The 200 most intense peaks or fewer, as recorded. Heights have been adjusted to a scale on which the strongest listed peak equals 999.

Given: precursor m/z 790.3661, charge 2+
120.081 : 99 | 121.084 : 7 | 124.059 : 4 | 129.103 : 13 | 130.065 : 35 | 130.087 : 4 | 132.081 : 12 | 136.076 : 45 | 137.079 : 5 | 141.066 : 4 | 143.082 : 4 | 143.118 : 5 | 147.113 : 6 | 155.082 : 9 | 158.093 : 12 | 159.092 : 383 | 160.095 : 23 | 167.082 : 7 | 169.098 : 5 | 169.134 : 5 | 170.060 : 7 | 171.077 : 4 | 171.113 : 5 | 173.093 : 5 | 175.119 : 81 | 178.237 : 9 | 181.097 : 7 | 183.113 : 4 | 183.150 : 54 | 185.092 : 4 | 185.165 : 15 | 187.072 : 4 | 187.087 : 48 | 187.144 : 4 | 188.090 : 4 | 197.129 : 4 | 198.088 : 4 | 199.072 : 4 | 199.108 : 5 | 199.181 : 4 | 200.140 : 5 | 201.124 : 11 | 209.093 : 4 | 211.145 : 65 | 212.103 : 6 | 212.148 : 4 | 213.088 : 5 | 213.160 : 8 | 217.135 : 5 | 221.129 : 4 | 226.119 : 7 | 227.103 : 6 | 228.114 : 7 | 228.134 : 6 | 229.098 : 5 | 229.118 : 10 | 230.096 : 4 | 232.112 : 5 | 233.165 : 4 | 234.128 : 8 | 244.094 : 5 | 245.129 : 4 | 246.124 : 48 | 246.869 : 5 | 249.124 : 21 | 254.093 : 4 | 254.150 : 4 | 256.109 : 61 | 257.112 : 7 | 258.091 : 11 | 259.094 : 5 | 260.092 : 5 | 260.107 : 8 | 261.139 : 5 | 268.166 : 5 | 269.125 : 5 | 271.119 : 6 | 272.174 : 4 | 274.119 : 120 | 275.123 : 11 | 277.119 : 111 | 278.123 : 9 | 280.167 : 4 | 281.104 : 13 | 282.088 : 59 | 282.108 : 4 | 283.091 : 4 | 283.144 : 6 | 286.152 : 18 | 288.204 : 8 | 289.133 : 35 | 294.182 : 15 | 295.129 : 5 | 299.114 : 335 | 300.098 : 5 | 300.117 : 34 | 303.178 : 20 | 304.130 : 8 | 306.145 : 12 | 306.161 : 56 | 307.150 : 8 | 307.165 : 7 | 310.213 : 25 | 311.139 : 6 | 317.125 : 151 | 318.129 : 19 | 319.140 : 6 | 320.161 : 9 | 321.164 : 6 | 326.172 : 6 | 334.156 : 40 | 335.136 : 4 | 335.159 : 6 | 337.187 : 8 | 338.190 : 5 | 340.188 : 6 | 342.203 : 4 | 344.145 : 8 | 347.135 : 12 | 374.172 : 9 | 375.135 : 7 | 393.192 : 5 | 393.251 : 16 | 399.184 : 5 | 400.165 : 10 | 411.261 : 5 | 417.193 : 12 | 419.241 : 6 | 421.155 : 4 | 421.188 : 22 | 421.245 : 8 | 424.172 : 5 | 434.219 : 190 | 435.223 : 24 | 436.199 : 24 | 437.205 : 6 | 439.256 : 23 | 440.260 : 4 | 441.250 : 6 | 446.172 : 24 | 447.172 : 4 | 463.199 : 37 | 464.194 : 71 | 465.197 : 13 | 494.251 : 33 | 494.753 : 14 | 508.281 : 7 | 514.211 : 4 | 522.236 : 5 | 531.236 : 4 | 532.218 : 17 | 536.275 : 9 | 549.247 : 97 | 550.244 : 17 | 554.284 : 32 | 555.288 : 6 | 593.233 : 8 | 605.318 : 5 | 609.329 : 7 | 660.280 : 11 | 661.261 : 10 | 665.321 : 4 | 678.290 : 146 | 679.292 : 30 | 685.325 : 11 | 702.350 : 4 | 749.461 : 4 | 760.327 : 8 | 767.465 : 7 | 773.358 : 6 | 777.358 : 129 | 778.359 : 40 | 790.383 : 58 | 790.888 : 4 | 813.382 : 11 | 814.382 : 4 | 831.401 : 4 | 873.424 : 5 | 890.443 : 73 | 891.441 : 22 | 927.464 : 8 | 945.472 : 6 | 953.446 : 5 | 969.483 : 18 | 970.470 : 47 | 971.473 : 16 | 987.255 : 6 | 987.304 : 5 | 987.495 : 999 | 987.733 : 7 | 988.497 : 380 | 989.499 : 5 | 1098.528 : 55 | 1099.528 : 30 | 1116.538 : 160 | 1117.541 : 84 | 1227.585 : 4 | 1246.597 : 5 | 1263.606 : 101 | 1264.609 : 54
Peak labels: 120.081 is imm F; 121.084 is imm F isotope; 158.093 is y1-NH3+; 159.092 is imm W; 160.095 is imm W isotope; 175.119 is y1+; 183.150 is int PL-CO; 185.165 is int LV-CO; 199.108 is int EP-CO; 201.124 is int VE-CO; 209.093 is int EP-H2O; 211.145 is int PL; 212.148 is int PL isotope; 213.160 is int LV; 227.103 is int EP; 229.118 is int VE; 232.112 is int MQ-CO; 249.124 is int FE-CO; 260.107 is int MQ; 277.119 is int FE; 278.123 is int FE isotope; 286.152 is y2-NH3+; 289.133 is a2+; 299.114 is b2-H2O+; 300.117 is b2-H2O+ isotope; 303.178 is y2+; 306.161 is int WF-CO; 307.165 is int WF-CO isotope; 310.213 is int PLV; 317.125 is b2+; 318.129 is b2+ isotope; 334.156 is int WF; 335.159 is int WF isotope; 340.188 is int EPL; 342.203 is int LVE; 344.145 is int VED; 374.172 is int FEP; 375.135 is int DMQ; 417.193 is y3-NH3+; 434.219 is y3+; 435.223 is y3+ isotope; 436.199 is a3+; 437.205 is a3+ isotope; 439.256 is int EPLV; 440.260 is int EPLV isotope; 463.199 is int WFE; 464.194 is b3+; 465.197 is b3+ isotope; 494.251 is y8++; 494.753 is y8++ isotope; 531.236 is y4-H2O+; 532.218 is y4-NH3+; 549.247 is y4+; 554.284 is int PLVED; 555.288 is int PLVED isotope; 593.233 is b4+; 660.280 is y5-H2O+; 661.261 is y5-NH3+; 678.290 is y5+; 679.292 is y5+ isotope; 685.325 is int PLVEDM; 760.327 is y6-NH3+; 777.358 is y6+; 778.359 is y6+ isotope; 873.424 is y7-NH3+; 890.443 is y7+; 891.441 is y7+ isotope; 969.483 is y8-H2O+; 970.470 is y8-NH3+; 971.473 is y8-NH3+ isotope; 987.495 is y8+; 988.497 is y8+ isotope; 989.499 is y8+ 2nd isotope; 1098.528 is y9-H2O+; 1099.528 is y9-H2O+ isotope; 1116.538 is y9+; 1117.541 is y9+ isotope; 1263.606 is y10+; 1264.609 is y10+ isotope
Match: [+43.0058]-SWFEPLVEDMQR
Estimated probability: 0.90
Modifications: carbamylation on the N-terminus | Molecular formula: C70H102N18O22S | Calculated mass: 1578.7137 Da | Precursor mass error: +2.5 ppm | Matched intensity: 80% | Bonds covered: 10 of 11 | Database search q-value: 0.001 | Organism: Homo sapiens | Observed mass: 1578.718 Da

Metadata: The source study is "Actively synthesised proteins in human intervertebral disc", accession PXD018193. Sample from Homo sapiens. Conditions of this sample: material: nucleus pulposus; treatment: ex vivo explant culture with heavy arginine and lysine in hypoxia (1% oxygen); time: 7 days; medium: arginine- and lysine-free alpha-MEM with 10% dialysed FBS, Arg6 and Lys4. Protein cleavage by trypsin. Recorded with HCD fragmentation (instrument: Orbitrap Fusion Lumos).